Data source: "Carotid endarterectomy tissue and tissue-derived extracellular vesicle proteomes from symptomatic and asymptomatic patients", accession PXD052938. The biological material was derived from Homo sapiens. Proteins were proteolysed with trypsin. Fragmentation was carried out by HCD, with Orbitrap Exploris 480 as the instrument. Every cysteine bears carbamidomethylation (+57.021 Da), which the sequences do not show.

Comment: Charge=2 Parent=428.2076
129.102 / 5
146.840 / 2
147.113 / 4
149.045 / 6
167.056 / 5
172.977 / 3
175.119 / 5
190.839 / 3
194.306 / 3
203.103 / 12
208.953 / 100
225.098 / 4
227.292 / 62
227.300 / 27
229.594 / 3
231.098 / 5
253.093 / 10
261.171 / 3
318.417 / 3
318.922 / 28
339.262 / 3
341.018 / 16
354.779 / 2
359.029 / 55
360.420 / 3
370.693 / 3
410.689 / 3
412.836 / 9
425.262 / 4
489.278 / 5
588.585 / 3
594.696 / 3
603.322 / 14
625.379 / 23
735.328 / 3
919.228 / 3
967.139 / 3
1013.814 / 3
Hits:
#1 DHNSNIR, 0.75
Fragment annotation: y1 = 175.119; y4 = 489.278; y5 = 603.322; y6++ = 370.693; b2 = 253.093; a2 = 225.098